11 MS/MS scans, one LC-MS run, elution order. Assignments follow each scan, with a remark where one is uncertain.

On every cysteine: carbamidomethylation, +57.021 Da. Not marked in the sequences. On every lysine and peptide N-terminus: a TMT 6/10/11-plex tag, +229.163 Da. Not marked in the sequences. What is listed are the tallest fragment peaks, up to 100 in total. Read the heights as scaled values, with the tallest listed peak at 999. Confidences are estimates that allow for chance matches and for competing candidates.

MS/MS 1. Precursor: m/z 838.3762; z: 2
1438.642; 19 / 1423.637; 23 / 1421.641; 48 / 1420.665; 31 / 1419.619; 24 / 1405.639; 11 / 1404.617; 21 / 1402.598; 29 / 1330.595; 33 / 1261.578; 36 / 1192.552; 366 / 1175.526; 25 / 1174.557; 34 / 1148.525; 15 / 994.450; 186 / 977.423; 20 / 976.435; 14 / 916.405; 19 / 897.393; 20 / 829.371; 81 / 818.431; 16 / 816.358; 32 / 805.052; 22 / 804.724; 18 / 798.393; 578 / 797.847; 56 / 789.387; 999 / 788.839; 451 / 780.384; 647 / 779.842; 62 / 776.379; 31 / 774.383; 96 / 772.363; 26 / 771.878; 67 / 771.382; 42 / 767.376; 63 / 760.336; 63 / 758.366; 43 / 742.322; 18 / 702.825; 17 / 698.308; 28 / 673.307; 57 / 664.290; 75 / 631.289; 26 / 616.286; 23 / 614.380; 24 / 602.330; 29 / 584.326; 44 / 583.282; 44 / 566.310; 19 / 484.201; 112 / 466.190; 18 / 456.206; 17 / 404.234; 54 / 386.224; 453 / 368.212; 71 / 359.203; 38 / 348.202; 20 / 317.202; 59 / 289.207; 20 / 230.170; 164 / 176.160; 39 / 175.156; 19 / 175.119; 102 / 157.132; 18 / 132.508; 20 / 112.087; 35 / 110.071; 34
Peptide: SS(+79.97)PTPHSGPCPSR [very strong]
Calculated monoisotopic mass: 1674.7388 Da
Error: -0.6 ppm
Ion assignments: 789.387: precursor-H3PO4^2+; 386.224: b(2)-H3PO4; 1192.552: y(11); 994.450: y(9); 230.170: whole tag; 484.201: b(2); 175.119: y(1); 829.371: precursor-H2O^2+; 664.290: b(4)-H2O; 760.336: y(7); 317.202: b(1); 673.307: y(6); 584.326: b(4)-H3PO4; 359.203: y(3); 1261.578: y(12)-H3PO4; 112.087: imm R-NH3; 110.071: imm H; 631.289: y(12)-H3PO4^2+; 1175.526: y(11)-NH3; 616.286: y(5); 977.423: y(9)-NH3; 289.207: a(1); 897.393: y(8); 916.405: b(6); 466.190: b(2)-H2O; 742.322: y(7)-H2O; 456.206: a(2); 818.431: b(6)-H3PO4; 976.435: y(9)-H2O

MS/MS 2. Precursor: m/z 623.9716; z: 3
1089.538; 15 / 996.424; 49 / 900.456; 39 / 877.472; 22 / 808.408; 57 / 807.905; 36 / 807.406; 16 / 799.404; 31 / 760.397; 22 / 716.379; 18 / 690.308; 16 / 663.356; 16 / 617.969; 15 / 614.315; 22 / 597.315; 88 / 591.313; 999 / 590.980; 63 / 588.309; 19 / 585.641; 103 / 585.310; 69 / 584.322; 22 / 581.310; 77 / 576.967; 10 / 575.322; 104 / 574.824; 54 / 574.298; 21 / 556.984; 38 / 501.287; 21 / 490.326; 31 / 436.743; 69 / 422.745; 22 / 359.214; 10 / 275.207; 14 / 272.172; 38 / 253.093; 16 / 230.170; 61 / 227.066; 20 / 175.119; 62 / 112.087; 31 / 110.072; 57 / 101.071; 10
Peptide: EAASQRPLSSS(+79.97)ASNR [weak] / EAASQRPLS(+79.97)SSASNR [very weak] / EAASQRPLSS(+79.97)SASNR [very weak] / EAASQRPLSSSAS(+79.97)NR [very weak]
Same sequence; the site is what is uncertain.
Ion assignments (top candidate): 591.313: precursor-H3PO4^3+; 436.743: b(6)^2+; 175.119: y(1); 230.170: whole tag; 900.456: y(9)-H3PO4; 799.404: b(14)-H3PO4^2+; 112.087: imm R-NH3; 501.287: b(3); 716.379: b(5); 663.356: b(11)-H3PO4^2+; 617.969: precursor-H2O^3+; 101.071: imm Q; 359.214: b(1)

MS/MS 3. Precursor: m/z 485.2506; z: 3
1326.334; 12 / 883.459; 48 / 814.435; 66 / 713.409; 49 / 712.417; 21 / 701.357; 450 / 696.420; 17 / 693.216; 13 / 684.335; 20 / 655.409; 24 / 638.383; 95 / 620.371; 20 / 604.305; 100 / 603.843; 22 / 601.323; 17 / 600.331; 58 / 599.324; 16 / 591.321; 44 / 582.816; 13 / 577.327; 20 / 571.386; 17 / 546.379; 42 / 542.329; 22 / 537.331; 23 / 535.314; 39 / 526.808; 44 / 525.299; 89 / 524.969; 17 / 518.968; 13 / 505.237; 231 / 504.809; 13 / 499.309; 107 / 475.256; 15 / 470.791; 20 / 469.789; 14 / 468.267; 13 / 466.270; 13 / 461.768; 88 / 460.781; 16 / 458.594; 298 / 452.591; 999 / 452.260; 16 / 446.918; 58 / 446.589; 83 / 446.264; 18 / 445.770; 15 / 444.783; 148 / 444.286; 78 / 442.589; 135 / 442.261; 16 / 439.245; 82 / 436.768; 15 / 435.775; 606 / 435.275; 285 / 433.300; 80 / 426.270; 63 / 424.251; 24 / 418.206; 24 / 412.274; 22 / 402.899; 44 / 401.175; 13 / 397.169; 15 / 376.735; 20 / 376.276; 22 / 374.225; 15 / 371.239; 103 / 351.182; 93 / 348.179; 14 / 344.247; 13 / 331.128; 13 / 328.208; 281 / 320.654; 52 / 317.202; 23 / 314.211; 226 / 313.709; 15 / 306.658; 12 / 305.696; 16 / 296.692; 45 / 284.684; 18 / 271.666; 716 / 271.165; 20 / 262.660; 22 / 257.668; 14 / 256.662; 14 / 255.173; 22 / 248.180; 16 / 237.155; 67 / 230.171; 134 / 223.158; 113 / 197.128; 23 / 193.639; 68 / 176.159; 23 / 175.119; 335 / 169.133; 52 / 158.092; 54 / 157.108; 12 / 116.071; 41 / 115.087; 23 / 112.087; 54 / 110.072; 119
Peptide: RSS(+79.97)LPVSNER [strong]
Calculated monoisotopic mass: 1452.7289 Da
Error: +0.7 ppm
Ion assignments: 452.591: precursor-H3PO4^3+; 271.666: b(3)-H3PO4^2+; 701.357: y(6); 175.119: y(1); 328.208: b(4)-H3PO4^2+; 505.237: y(4); 230.171: whole tag; 604.305: y(5); 351.182: y(6)^2+; 193.639: b(1)^2+; 237.155: b(2)^2+; 814.435: y(7); 426.270: b(6)-H3PO4^2+; 112.087: imm R-NH3; 158.092: y(1)-NH3; 169.133: internal-PV-CO; 320.654: b(3)^2+; 883.459: y(8)-H3PO4; 526.808: b(8)-H3PO4^2+; 591.321: b(9)-H3PO4^2+; 655.409: b(4)-H3PO4; 418.206: y(3); 197.128: internal-PV; 542.329: b(3)-H3PO4; 376.735: b(5)-H3PO4^2+; 684.335: y(6)-NH3; 475.256: b(6)^2+; 469.789: b(7)-H3PO4^2+; 401.175: y(3)-NH3; 331.128: internal-SNE; 157.108: y(1)-H2O

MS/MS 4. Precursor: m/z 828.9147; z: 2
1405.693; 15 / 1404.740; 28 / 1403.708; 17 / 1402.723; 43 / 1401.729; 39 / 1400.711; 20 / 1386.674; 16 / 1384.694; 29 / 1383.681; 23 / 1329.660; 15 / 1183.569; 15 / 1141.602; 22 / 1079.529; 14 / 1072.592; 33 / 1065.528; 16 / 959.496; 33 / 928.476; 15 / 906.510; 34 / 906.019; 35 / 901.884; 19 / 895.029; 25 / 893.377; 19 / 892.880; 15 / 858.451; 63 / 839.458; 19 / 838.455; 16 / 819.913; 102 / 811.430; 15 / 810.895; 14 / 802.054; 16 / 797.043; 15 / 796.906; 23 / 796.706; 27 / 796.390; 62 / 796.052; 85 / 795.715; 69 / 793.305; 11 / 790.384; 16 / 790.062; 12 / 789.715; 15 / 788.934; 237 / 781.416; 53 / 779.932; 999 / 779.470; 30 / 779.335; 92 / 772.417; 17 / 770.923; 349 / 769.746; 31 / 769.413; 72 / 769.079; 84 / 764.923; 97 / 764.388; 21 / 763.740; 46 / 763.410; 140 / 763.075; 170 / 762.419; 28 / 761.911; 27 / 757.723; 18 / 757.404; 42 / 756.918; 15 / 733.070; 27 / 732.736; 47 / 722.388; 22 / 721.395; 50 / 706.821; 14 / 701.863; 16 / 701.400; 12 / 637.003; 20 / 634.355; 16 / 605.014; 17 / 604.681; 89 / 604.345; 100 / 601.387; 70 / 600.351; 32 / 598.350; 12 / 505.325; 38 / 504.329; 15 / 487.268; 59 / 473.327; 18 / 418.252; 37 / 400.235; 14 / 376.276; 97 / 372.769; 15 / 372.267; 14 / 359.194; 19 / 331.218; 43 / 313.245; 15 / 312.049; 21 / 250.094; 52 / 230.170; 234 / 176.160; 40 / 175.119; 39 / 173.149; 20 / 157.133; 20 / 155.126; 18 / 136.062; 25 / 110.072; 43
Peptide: TSS(+79.97)LTHSEEK [strong]
Calculated monoisotopic mass: 1655.8173 Da
Error: -1.5 ppm
Ion assignments: 779.932: precursor-H3PO4^2+; 230.170: whole tag; 819.913: precursor-H2O^2+; 376.276: y(1); 858.451: y(5); 487.268: b(3)-H3PO4; 721.395: y(4); 110.072: imm H; 331.218: b(1); 505.325: y(2); 418.252: b(2); 1072.592: y(7); 959.496: y(6); 600.351: b(4)-H3PO4; 1141.602: y(8)-H3PO4; 838.455: b(6)-H3PO4; 634.355: y(3); 1183.569: b(9)-H3PO4; 400.235: b(2)-H2O; 701.400: b(5)-H3PO4

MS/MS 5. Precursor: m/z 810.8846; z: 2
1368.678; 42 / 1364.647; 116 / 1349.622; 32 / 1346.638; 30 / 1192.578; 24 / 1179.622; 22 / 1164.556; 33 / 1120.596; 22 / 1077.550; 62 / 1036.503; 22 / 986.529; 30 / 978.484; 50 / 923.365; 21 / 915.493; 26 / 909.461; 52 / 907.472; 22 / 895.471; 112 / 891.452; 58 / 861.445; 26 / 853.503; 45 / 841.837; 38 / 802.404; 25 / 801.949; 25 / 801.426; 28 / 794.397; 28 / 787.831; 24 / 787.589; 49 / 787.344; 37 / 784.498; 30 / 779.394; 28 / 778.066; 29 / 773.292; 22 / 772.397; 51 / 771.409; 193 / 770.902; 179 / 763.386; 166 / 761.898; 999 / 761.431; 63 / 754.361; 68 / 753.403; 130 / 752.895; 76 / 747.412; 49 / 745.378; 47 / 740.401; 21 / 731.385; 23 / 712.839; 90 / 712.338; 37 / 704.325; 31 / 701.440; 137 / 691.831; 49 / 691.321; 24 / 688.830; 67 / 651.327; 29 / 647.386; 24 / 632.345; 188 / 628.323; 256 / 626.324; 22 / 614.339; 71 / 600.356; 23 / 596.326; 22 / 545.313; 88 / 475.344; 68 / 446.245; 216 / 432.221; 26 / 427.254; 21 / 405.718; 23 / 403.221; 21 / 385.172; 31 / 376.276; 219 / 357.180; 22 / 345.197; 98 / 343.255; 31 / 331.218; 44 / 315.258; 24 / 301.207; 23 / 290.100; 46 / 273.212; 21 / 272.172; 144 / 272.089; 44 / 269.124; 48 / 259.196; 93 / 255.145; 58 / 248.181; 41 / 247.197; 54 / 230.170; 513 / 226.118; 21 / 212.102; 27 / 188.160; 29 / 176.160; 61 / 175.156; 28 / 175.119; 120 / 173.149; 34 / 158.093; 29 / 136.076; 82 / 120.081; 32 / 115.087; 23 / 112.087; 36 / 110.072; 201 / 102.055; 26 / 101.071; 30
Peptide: TDVSPPS(+79.97)PQMPR [strong] / TDVS(+79.97)PPSPQMPR [very weak]
Same sequence; the site is what is uncertain.
Calculated monoisotopic mass: 1619.7581 Da
Error: -2.2 ppm
Ion assignments (top candidate): 761.898: precursor-H3PO4^2+; 230.170: whole tag; 628.323: y(5); 446.245: b(2); 632.345: b(4); 272.172: y(2); 175.119: y(1); 895.471: b(7)-H3PO4; 545.313: b(3); 614.339: b(4)-H2O; 1077.550: y(10)-H3PO4; 891.452: y(8)-H3PO4; 255.145: y(2)-NH3; 978.484: y(9)-H3PO4; 331.218: b(1); 112.087: imm R-NH3; 101.071: imm Q; 158.093: y(1)-NH3; 794.397: y(7)-H3PO4; 1192.578: y(11)-H3PO4

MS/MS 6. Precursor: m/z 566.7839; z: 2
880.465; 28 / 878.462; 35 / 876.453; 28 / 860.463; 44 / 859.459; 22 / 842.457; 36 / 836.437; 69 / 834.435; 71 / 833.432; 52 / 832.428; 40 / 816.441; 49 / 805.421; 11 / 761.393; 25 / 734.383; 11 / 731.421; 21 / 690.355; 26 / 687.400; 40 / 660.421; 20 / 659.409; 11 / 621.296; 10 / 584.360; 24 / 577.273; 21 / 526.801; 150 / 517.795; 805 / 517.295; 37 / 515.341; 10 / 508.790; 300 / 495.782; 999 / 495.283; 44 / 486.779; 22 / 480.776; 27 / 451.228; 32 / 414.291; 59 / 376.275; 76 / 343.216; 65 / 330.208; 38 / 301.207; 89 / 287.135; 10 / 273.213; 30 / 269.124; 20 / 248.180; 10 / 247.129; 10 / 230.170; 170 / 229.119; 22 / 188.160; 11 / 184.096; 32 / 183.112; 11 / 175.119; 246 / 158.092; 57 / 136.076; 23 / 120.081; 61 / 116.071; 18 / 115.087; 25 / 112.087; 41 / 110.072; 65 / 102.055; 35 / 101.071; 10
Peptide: ALTS(+79.97)FER [strong]
Calculated monoisotopic mass: 1131.5528 Da
Error: +0.4 ppm
Ion assignments: 517.795: precursor-H3PO4^2+; 175.119: y(1); 230.170: whole tag; 301.207: b(1); 120.081: imm F; 414.291: b(2); 158.092: y(1)-NH3; 860.463: b(6)-H3PO4; 112.087: imm R-NH3; 102.055: imm E; 451.228: y(3); 273.213: a(1); 584.360: b(4)-H3PO4; 731.421: b(5)-H3PO4; 734.383: y(6)-H3PO4; 287.135: y(2)-NH3; 515.341: b(3); 621.296: y(5)-H3PO4

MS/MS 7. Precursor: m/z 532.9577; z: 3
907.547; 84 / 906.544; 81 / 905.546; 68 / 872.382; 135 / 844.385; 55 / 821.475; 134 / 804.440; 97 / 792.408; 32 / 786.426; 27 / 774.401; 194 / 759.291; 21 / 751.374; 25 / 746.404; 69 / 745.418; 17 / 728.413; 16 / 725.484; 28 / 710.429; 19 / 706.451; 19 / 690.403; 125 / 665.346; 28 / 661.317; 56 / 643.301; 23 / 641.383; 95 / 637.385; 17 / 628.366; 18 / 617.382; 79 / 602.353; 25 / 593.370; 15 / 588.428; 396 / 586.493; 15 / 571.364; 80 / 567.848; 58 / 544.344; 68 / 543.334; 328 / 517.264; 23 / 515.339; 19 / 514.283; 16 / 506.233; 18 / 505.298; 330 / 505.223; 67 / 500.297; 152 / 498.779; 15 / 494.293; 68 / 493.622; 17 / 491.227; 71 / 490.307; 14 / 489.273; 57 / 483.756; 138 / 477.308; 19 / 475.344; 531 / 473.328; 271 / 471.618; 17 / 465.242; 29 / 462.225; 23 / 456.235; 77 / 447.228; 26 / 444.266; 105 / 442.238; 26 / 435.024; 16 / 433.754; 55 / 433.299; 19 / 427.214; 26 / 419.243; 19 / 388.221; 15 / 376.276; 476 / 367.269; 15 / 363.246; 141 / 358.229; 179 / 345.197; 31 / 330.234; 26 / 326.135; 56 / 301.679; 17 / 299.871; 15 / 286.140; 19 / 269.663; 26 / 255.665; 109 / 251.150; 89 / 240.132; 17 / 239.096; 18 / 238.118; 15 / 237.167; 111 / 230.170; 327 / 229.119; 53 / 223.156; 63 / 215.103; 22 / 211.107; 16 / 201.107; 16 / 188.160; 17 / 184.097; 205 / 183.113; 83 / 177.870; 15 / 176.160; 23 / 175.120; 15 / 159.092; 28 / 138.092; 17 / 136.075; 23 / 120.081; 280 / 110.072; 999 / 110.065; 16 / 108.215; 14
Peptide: S(+79.97)SMSGLHLVK [weak] / SS(+79.97)MSGLHLVK [weak] / SSMS(+79.97)GLHLVK [very weak]
Same sequence; the site is what is uncertain.
Ion assignments (top candidate): 110.072: imm H; 475.344: y(2); 376.276: y(1); 588.428: y(3); 230.170: whole tag; 774.401: b(6)-H3PO4; 500.297: precursor-H3PO4^3+; 363.246: y(4)^2+; 872.382: b(6); 456.235: b(7)-H3PO4^2+; 505.223: b(7)^2+; 661.317: b(5)-H3PO4; 844.385: a(6); 725.484: y(4); 517.264: b(3)-H3PO4; 759.291: b(5)

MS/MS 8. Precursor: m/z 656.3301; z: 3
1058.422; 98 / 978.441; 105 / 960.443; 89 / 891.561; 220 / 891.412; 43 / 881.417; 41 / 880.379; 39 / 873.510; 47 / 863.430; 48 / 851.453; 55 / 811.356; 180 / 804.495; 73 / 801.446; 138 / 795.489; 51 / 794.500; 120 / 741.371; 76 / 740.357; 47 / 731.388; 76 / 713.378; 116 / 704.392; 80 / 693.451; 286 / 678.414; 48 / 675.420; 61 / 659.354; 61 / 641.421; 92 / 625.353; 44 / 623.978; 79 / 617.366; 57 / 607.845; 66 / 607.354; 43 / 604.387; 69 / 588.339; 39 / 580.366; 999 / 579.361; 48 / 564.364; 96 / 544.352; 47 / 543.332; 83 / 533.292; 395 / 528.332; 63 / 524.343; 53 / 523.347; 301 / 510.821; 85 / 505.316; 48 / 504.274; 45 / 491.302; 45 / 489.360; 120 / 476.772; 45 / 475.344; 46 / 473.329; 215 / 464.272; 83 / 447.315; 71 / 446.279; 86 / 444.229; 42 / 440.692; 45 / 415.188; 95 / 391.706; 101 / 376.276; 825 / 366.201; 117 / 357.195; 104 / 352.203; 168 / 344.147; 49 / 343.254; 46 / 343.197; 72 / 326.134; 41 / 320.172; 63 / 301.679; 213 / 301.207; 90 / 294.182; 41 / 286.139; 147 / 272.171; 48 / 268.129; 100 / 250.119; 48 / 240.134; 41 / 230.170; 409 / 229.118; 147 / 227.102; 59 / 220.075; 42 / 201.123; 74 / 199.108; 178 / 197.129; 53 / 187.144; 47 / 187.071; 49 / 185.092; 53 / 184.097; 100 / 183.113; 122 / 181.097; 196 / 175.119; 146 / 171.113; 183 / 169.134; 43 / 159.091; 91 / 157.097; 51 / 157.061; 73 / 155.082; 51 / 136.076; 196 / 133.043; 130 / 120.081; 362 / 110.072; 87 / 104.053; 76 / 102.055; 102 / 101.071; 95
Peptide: AYS(+79.97)PTCSPTLGFK [very strong]
Calculated monoisotopic mass: 1965.9677 Da
Error: +0.4 ppm
Ion assignments: 580.366: y(3); 376.276: y(1); 230.170: whole tag; 533.292: b(3)-H3PO4; 120.081: imm F; 523.347: y(2); 693.451: y(4); 136.076: imm Y; 811.356: b(5)-H2O; 286.139: internal-SPT; 133.043: imm C(cam); 794.500: y(5); 268.129: internal-SPT-H2O; 1058.422: b(7)-H2O; 301.207: b(1); 446.279: y(6)^2+; 464.272: b(2); 731.388: b(5)-H3PO4

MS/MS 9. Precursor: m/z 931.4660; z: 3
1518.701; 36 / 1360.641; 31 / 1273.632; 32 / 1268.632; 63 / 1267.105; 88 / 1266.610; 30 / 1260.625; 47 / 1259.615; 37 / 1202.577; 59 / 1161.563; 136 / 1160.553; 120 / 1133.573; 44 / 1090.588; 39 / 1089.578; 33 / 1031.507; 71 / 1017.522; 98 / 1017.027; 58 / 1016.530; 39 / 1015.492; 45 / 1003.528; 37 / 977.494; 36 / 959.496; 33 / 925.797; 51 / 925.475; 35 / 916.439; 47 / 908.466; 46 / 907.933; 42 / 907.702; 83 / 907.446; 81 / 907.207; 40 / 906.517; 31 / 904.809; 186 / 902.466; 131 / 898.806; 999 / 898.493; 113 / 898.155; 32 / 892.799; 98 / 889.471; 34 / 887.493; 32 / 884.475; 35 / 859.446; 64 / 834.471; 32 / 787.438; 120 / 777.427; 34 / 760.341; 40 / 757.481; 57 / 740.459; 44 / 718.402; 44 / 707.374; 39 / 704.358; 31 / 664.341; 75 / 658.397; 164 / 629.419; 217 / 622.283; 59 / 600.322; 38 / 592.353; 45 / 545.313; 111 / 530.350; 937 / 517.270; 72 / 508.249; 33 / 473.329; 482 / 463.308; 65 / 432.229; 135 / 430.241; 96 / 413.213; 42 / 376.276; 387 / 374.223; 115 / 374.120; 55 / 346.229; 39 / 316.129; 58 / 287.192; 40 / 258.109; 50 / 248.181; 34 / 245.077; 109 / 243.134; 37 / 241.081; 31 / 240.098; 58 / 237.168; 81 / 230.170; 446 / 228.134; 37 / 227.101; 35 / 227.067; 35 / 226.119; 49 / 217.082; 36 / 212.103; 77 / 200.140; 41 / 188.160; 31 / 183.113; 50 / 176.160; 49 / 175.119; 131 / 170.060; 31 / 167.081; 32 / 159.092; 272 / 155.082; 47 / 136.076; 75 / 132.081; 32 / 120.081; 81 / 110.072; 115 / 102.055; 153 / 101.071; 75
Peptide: GSPECVGLTETKS(+79.97)MIFSPASR [strong] / GSPECVGLTET(+79.97)KSMIFSPASR [very weak]
Same sequence; the site is what is uncertain.
Calculated monoisotopic mass: 2791.3691 Da
Error: +2.5 ppm
Ion assignments (top candidate): 898.806: precursor-H3PO4^3+; 230.170: whole tag; 102.055: imm E; 1161.563: y(18)^2+; 175.119: y(1); 374.223: b(2); 1017.522: y(16)^2+ isotope; 430.241: y(4); 120.081: imm F; 664.341: y(6); 517.270: y(5); 1017.027: y(16)^2+; 925.797: precursor-NH3^3+; 916.439: b(7); 1260.625: b(10) isotope; 908.466: y(8); 718.402: y(11)-H3PO4^2+; 413.213: y(4)-NH3; 287.192: b(1); 346.229: a(2); 600.322: b(4); 1259.615: b(10); 977.494: y(9)-H3PO4; 777.427: y(7); 959.496: b(14)-H3PO4^2+; 1089.578: b(16)-H3PO4^2+

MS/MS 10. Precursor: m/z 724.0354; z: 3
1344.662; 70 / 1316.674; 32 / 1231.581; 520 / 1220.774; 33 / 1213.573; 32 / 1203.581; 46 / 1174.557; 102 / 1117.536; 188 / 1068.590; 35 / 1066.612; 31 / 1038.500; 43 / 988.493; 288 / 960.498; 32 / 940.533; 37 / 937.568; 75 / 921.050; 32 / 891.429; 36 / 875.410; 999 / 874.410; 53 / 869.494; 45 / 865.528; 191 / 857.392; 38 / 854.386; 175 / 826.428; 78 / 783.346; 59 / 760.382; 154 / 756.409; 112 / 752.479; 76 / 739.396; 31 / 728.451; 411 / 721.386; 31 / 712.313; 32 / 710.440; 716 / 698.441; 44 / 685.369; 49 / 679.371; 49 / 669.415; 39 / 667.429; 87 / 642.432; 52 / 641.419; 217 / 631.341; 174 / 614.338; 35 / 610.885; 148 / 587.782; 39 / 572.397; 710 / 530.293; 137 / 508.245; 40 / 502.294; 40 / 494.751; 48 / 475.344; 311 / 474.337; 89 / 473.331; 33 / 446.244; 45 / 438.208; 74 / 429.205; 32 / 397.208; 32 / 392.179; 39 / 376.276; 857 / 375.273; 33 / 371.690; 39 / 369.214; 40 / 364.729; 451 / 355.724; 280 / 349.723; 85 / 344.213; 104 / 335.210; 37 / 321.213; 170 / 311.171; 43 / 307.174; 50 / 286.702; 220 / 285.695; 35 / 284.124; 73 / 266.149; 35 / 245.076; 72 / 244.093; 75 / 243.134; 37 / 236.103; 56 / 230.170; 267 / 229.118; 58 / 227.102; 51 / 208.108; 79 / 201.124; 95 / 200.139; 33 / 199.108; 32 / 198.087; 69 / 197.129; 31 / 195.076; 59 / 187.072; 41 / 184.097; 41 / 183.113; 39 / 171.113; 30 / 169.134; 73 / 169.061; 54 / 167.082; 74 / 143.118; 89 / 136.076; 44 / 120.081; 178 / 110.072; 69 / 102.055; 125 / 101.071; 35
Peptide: NWTEDIEGGISS(+79.97)PVK [very strong]
Calculated monoisotopic mass: 2169.0761 Da
Error: +3.8 ppm
Ion assignments: 875.410: b(5); 376.276: y(1); 572.397: y(3); 1231.581: b(9); 364.729: y(5)-H3PO4^2+; 728.451: y(5)-H3PO4; 475.344: y(2); 988.493: b(6); 230.170: whole tag; 286.702: y(3)^2+; 641.419: y(4)-H3PO4; 1117.536: b(7); 631.341: b(3); 321.213: y(4)-H3PO4^2+; 760.382: b(4); 530.293: b(2); 102.055: imm E; 344.213: b(1); 1174.557: b(8); 201.124: internal-IS; 143.118: internal-GI-CO; 826.428: y(5); 244.093: internal-EGG; 169.134: internal-PV-CO; 245.076: internal-ED; 1344.662: b(10); 229.118: internal-DI; 169.061: internal-EG-H2O; 1203.581: a(9); 187.072: internal-EG; 502.294: a(2); 183.113: internal-IS-H2O; 857.392: b(5)-H2O; 243.134: internal-IE; 1213.573: b(9)-H2O; 1316.674: a(10); 960.498: a(6); 197.129: internal-PV; 721.386: y(4)-H2O; 739.396: y(4); 171.113: internal-GI

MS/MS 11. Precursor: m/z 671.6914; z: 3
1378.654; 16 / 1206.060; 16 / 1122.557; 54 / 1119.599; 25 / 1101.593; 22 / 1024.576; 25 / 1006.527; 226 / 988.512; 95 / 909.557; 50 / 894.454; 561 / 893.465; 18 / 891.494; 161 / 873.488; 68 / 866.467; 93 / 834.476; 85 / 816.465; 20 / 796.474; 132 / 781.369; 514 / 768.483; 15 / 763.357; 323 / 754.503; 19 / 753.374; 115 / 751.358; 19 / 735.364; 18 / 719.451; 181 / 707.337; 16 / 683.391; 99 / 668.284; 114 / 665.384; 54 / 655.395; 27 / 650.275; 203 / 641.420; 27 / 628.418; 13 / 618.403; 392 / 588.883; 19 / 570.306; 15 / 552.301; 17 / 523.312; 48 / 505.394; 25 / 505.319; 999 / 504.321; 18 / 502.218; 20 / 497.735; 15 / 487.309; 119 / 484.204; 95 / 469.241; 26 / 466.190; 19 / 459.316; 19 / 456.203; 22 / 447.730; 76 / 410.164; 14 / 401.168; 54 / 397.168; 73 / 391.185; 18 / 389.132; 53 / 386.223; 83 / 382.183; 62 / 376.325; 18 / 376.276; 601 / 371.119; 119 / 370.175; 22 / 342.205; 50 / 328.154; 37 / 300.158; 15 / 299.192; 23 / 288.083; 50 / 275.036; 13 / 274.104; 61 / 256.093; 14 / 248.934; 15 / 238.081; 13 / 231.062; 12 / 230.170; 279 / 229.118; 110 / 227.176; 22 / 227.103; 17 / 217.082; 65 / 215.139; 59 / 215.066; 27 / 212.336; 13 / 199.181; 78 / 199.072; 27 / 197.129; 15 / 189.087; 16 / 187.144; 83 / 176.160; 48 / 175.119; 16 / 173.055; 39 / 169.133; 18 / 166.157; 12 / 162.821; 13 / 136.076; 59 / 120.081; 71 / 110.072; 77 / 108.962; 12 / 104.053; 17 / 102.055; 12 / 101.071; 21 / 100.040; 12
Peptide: S(+79.97)SPSLLIDGDTLEK [moderate] / SS(+79.97)PSLLIDGDTLEK [very weak]
Same sequence; the site is what is uncertain.
Ion assignments (top candidate): 505.319: y(2); 376.276: y(1); 894.454: b(6); 781.369: b(5); 618.403: y(3); 763.357: b(5)-H2O; 230.170: whole tag; 1006.527: y(7); 650.275: b(4)-H2O; 719.451: y(4); 891.494: y(6); 796.474: b(6)-H3PO4; 487.309: y(2)-H2O; 753.374: a(5); 668.284: b(4); 229.118: internal-ID; 683.391: b(5)-H3PO4; 988.512: y(7)-H2O; 484.204: b(2); 834.476: y(5); 187.144: internal-TL-CO; 386.223: b(2)-H3PO4; 199.181: internal-LL-CO; 397.168: b(1); 873.488: y(6)-H2O; 217.082: internal-DT; 274.104: internal-GDT; 215.139: internal-TL; 401.168: internal-IDGD; 1122.557: b(8); 389.132: internal-DGDT; 909.557: b(7)-H3PO4; 288.083: internal-DGD; 342.205: internal-LID; 173.055: internal-DG; 199.072: internal-DT-H2O; 1119.599: y(8); 1101.593: y(8)-H2O; 227.176: internal-LL; 456.203: a(2); 816.465: y(5)-H2O; 466.190: b(2)-H2O; 189.087: internal-DT-CO; 570.306: b(4)-H3PO4; 197.129: internal-TL-H2O; 256.093: internal-GDT-H2O; 102.055: imm E

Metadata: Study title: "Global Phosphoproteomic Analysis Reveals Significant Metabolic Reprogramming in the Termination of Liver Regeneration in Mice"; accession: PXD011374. Organism(s): Mus musculus. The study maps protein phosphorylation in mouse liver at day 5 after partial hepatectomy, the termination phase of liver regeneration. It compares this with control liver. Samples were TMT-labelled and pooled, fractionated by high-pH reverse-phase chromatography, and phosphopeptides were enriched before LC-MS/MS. Experimental condition: material: liver; extract: phosphopeptides (IMAC enrichment). Digestion: trypsin. Instrument used: Q Exactive Plus. Fragmentation used: HCD.